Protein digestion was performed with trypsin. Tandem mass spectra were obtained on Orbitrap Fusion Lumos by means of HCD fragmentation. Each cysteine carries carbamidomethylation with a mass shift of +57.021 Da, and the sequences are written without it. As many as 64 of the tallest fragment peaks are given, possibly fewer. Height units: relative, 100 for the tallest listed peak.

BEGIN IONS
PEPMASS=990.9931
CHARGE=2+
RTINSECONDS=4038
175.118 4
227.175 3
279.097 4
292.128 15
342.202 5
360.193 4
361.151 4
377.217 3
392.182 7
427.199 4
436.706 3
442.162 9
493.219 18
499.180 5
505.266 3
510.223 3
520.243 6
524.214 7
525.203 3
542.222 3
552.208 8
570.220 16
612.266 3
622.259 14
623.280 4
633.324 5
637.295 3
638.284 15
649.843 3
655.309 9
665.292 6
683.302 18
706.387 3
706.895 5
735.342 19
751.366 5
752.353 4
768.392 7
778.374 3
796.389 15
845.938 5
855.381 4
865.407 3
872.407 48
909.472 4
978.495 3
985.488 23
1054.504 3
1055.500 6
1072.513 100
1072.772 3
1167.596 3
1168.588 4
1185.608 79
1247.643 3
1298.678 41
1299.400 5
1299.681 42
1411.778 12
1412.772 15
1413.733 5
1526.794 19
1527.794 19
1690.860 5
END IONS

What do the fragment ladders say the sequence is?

Since the precursor at m/z 990.9931 has charge 2+, its neutral mass is 1979.972 Da.

y series, reading in from the C-terminus, initial value water plus a proton (19.018):
y1 175.118: +156.100 = R
y? 493.219: +318.101 = a stretch that the mass alone does not identify
y? 622.259: +129.040 = E
y? 735.342: +113.083 = L/I
y? 872.407: +137.065 = H
y? 985.488: +113.081 = L/I
y? 1072.513: +87.025 = S
y? 1185.608: +113.095 = L/I
y? 1298.678: +113.070 = L/I
y? 1411.778: +113.100 = L/I
y? 1526.794: +115.016 = D
Intact peptide (MH+) less the final y ion: 454.18 = a stretch that the mass alone does not identify

b series, N-terminal end first, starting from the mass of a proton (1.007):
b? 292.128: +291.121 = a mass that would fit Q + Y
b? 570.220: +278.092 = a mass that would fit D + Y, or F + M, or M + M(+15.99)
b? 683.302: +113.082 = L/I
b? 796.389: +113.087 = L/I
b? 909.472: +113.083 = L/I

b 292.128 plus y 1526.794 differs from the neutral mass plus two protons by 163.06 = Y

Sequence with mass gaps: [gap 291.121]YDLLLSLHLE[gap 318.101]R. Mass does not tell L from I, so L stands for either.

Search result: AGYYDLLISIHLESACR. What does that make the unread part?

AGY accounts for the 291.121 gap (calc. 291.122).
SAC[Carbamidomethyl] accounts for the 318.101 gap (calc. 318.100).
Total: 1979.977 Da calculated, 1979.972 Da from the precursor.

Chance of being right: 0.99
Explained peaks: 1072.513 -> y9 | 1185.608 -> y10 | 872.407 -> y7 | 1299.681 -> y11 isotope | 1298.678 -> y11 | 985.488 -> y8 | 1527.794 -> y13 isotope | 735.342 -> y6 | 1526.794 -> y13 | 683.302 -> b6 | 493.219 -> y4 | 570.220 -> b5 | 796.389 -> b7 | 1412.772 -> y12 isotope | 292.128 -> b3 | 622.259 -> y5 | 1411.778 -> y12 | 442.162 -> internal YYD | 655.309 -> a6 | 552.208 -> b5-H2O | 768.392 -> a7 | 392.182 -> internal YDL | 1055.500 -> y9-NH3 | 665.292 -> b6-H2O | 499.180 -> internal GYYD | 342.202 -> internal DLL | 706.895 -> y12++ isotope | 909.472 -> b8 | 1168.588 -> y10-NH3 | 855.381 -> y7-NH3 | 175.118 -> y1 | 279.097 -> internal YD | 1054.504 -> y9-H2O | 978.495 -> b9-H2O | 227.175 -> internal LL | 778.374 -> b7-H2O | 1167.596 -> y10-H2O | 649.843 -> y11++ | 542.222 -> a5 | 706.387 -> y12++ | 505.266 -> internal YDLL